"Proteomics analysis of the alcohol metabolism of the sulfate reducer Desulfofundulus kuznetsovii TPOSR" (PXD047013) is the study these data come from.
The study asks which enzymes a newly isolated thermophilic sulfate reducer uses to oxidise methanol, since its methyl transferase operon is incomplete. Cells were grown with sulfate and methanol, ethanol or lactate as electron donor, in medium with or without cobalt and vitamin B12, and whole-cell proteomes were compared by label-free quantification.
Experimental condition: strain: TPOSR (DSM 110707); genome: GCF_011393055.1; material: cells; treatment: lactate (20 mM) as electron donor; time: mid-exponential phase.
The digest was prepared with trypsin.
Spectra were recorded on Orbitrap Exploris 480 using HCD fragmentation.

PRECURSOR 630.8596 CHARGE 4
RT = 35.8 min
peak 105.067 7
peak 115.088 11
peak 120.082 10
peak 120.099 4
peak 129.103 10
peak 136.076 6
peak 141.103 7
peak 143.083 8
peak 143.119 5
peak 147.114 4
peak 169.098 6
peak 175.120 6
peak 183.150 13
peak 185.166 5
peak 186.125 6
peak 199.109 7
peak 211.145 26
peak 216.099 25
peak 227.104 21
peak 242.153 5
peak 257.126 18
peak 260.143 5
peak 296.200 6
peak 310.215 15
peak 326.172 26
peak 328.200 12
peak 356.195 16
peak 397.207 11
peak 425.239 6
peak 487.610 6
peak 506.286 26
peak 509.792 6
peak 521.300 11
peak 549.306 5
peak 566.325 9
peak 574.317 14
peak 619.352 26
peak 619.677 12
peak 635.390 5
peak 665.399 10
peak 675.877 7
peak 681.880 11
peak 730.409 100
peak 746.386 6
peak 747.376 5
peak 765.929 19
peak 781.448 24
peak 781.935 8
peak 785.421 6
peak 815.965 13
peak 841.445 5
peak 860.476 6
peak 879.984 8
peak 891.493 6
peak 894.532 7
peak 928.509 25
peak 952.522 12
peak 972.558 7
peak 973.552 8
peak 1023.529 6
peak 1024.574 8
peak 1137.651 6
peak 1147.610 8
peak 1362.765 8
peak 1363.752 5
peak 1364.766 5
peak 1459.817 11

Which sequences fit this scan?
AANVPLVPEVAPPEEIFKLPPHR [near certain, 99%]

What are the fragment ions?
a2 at 115.088; Imm-F at 120.082; internal-AP-CO at 141.103; b2 at 143.083; internal-AP at 169.098; y1 at 175.120; internal-PL-CO at 183.150; internal-PE-CO at 199.109; internal-PL at 211.145; internal-PE at 227.104; b3 at 257.126; internal-VPL at 310.215; internal-VPE at 326.172; a4 at 328.200; b4 at 356.195; internal-PEVA at 397.207; internal-VPEV at 425.239; y4 at 506.286; b6-NH3 at 549.306; b6 at 566.325; y16^3+ at 619.352; b7 at 665.399; y11^2+ at 681.880; y12^2+ at 730.409; y13^2+ at 765.929; y15^2+ at 879.984; b9 at 891.493; y7 at 894.532; y16^2+ at 928.509; b10-H2O at 972.558; b10-NH3 at 973.552; y11 at 1362.765; y12 at 1459.817

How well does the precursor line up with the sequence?
The calculated m/z is 630.8548, so the error is +7.6 ppm.

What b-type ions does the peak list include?
b2, b3, b4, b6, b7 and b9.